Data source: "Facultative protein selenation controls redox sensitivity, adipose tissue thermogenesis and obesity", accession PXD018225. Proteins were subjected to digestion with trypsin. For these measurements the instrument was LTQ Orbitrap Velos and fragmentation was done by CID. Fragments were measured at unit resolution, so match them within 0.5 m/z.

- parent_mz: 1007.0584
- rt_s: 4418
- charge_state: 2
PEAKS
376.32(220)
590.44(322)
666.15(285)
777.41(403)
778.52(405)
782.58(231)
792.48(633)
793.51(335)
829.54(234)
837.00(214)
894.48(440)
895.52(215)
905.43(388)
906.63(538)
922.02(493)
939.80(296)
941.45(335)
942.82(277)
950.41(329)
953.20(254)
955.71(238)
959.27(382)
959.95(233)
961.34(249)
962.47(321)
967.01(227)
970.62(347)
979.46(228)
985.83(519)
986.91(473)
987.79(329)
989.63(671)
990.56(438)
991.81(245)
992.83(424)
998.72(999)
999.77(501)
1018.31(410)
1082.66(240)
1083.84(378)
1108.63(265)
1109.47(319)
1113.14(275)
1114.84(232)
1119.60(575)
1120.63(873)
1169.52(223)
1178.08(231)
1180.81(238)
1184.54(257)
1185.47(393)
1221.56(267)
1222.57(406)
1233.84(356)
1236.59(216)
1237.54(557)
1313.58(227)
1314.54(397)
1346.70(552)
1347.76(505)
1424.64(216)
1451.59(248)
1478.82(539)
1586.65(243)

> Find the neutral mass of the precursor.
Multiplying (m/z − 1.00728) by 2 gives a neutral mass of 2012.102 Da.

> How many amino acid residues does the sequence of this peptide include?
Peptide length = 17 residues.

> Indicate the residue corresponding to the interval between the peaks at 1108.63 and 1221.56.
The difference is 112.93, which corresponds to leucine or isoleucine (L/I), residue mass 113.08.

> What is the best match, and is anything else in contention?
{"NGGLGHMNITLLSDITK[TMT6plex]": "99%"}

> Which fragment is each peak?
- 376.32: y1
- 590.44: y3
- 792.48: y5
- 793.51: y5 iso1
- 894.48: b9
- 895.52: b9 iso1
- 905.43: y6
- 1018.31: y7
- 1108.63: b11
- 1119.60: y8
- 1221.56: b12
- 1346.70: y10
- 1347.76: y10 iso1

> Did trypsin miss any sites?
No site was missed.

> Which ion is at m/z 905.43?
m/z 905.43: y6, the last 6 residues (LSDITK), charge 1+.

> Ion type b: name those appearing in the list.
b9, b11 and b12.

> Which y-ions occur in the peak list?
y1, y3, y5, y6, y7, y8 and y10.